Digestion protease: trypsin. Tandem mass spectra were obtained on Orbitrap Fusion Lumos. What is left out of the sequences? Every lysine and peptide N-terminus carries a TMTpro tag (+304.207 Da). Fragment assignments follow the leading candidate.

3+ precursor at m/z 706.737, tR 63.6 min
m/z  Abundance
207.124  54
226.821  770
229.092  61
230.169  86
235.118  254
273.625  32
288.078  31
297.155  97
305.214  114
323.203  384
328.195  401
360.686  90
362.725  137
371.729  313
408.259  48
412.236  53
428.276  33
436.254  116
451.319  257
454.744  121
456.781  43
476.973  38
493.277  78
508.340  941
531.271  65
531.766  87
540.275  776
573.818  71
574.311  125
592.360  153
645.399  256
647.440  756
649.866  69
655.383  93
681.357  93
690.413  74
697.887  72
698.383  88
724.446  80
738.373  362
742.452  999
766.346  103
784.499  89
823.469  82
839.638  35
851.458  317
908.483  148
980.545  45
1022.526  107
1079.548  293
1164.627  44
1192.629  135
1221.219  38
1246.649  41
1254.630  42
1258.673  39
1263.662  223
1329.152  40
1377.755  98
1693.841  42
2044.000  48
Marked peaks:
207.124  internal-PH-CO
229.092  internal-GNG
235.118  internal-PH
305.214  whole tag
323.203  y3 2+
371.729  y4 2+
408.259  a1
428.276  y5 2+
436.254  b1
451.319  y1
493.277  b2
508.340  y2
645.399  y3
681.357  b4
724.446  y4-H2O
738.373  b5
742.452  y4
823.469  a6
851.458  b6
908.483  b7
1022.526  b8
1079.548  b9
1164.627  a10
1192.629  b10
1246.649  b11-NH3
1263.662  b11
Candidates:
1) MGSTGIGNGIAIPHGK 99%
Modifications: only the fixed ones; Monoisotopic mass: 2117.1912 Da; Share of listed intensity explained: 54%; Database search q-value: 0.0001; Observed mass: 2117.189 Da; Order not shown by the fragments: S3-T4